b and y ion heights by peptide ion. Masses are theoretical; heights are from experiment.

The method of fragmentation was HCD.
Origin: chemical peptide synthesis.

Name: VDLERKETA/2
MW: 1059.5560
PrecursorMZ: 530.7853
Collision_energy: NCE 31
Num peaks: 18
191.103 31 y2
215.103 39 b2
302.674 3 y5²⁺
328.187 5 b3
367.196 3 y6²⁺
423.738 100 y7²⁺
435.738 28 b7²⁺
448.240 5 y4
457.229 3 b4
481.251 79 y8²⁺
486.261 27 b8²⁺
604.341 23 y5
613.330 6 b5
733.384 38 y6
741.425 19 b6
846.468 72 y7
870.468 23 b7
961.495 88 y8

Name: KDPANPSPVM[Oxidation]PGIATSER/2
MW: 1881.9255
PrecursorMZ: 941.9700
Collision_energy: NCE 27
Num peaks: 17
175.119 9 y1
244.129 12 b2
412.219 15 b4
526.262 40 b5
563.278 11 y5
679.343 11 y13²⁺
710.347 19 b7
736.364 13 y14²⁺
820.409 100 y16²⁺
830.437 30 y8
877.923 13 y17²⁺
977.472 10 y9
1053.503 11 b10
1173.593 34 y11
1260.625 8 y12
1357.678 83 y13
1471.721 10 y14

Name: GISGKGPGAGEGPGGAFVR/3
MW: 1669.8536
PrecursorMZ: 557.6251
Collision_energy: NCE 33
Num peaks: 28
171.113 19 b2
175.119 29 y1
258.145 8 b3
274.187 5 y2
352.198 91 y7²⁺
380.709 19 y8²⁺
421.256 19 y3
492.293 11 y4
500.283 3 b6
549.314 37 y5
586.296 11 y13²⁺
606.336 100 y6
614.807 9 y14²⁺
678.855 14 y15²⁺
703.389 85 y7
707.365 11 y16²⁺
725.394 10 b9
750.881 62 y17²⁺
760.410 51 y8
782.416 12 b10
889.453 10 y9
911.458 15 b11
946.474 22 y10
968.480 21 b12
1017.511 6 y11
1074.533 4 y12
1171.585 10 y13
1228.607 10 y14

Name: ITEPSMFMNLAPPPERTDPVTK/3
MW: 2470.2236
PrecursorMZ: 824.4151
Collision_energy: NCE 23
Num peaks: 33
147.113 1 y1
215.139 14 b2
248.160 2 y2
344.182 6 b3
408.732 1 y7²⁺
441.234 1 b4
444.282 18 y4
521.780 1 y9²⁺
528.266 1 b5
570.306 4 y10²⁺
618.833 57 y11²⁺
654.351 18 y12²⁺
659.307 3 b6
710.893 4 y13²⁺
767.915 11 y14²⁺
806.375 3 b7
833.435 15 y15²⁺
906.969 19 y16²⁺
937.416 1 b8
972.490 5 y17²⁺
1014.482 2 b18²⁺
1016.006 7 y18²⁺
1042.553 1 y9
1051.459 2 b9
1064.532 100 y19²⁺
1129.053 26 y20²⁺
1139.605 2 y10
1164.543 1 b10
1179.577 12 y21²⁺
1235.580 3 b11
1236.658 14 y11
1307.695 2 y12
1655.781 1 b15

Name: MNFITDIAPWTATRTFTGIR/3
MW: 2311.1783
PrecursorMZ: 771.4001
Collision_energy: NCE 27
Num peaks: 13
175.119 3 y1
246.091 35 b2
393.159 35 b3
506.243 6 b4
655.354 3 y11²⁺
703.881 18 y12²⁺
739.399 38 y13²⁺
795.941 19 y14²⁺
853.455 31 y15²⁺
903.979 100 y16²⁺
960.521 43 y17²⁺
1034.055 27 y18²⁺
1091.076 4 y19²⁺

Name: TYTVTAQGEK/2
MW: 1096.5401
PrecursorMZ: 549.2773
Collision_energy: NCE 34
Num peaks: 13
147.113 9 y1
265.118 42 b2
276.155 2 y2
317.164 1 y6²⁺
333.177 14 y3
366.166 12 b3
461.235 10 y4
498.753 1 y9²⁺
532.273 18 y5
633.320 62 y6
732.389 32 y7
833.436 100 y8
996.500 3 y9

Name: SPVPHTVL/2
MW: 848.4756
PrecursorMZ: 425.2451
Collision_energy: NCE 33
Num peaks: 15
132.102 37 y1
185.092 89 b2
231.170 14 y2
259.640 18 b5²⁺
284.160 16 b3
310.164 27 b6²⁺
381.213 3 b4
381.729 23 y7²⁺
469.277 33 y4
518.272 16 b5
566.330 100 y5
619.320 16 b6
665.398 24 y6
718.388 4 b7
762.451 4 y7

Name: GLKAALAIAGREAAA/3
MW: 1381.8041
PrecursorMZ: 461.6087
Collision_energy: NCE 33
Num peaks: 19
161.092 6 y2
171.113 1 b2
277.687 1 b6²⁺
299.208 4 b3
323.169 1 y7²⁺
361.172 9 y4
370.245 10 b4
379.711 1 y8²⁺
441.282 12 b5
517.273 2 y5
554.366 22 b6
574.294 53 y6
576.348 3 b12²⁺
611.867 3 b13²⁺
625.403 53 b7
645.331 100 y7
738.487 5 b8
758.416 13 y8
829.453 3 y9

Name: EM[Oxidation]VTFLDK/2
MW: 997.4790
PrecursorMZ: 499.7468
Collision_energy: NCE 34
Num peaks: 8
147.113 36 y1
262.140 87 y2
277.085 19 b2
375.224 55 y3
435.225 1 y7²⁺
522.292 61 y4
623.340 100 y5
722.408 82 y6

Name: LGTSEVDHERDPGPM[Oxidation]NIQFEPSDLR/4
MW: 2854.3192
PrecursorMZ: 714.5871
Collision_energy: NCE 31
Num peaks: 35
171.113 9 b2
175.119 8 y1
288.203 46 y2
294.161 24 y5²⁺
403.230 3 y3
488.235 2 b5
490.262 10 y4
496.246 2 y8²⁺
497.567 1 b14³⁺
546.579 6 b15³⁺
584.593 9 b16³⁺
587.304 100 b6
587.315 100 y5
620.284 5 b11²⁺
622.288 5 b17³⁺
664.974 1 b18³⁺
683.327 1 y11²⁺
697.321 8 b13²⁺
702.330 2 b7
716.357 19 y6
745.847 2 b14²⁺
808.891 1 y14²⁺
819.365 18 b15²⁺
839.389 1 b8
863.426 48 y7
876.386 46 b16²⁺
914.752 1 y24³⁺
932.928 19 b17²⁺
968.432 2 b9
991.484 21 y8
996.958 19 b18²⁺
1070.492 5 b19²⁺
1135.013 3 b20²⁺
1135.019 3 y19²⁺
1239.560 6 b11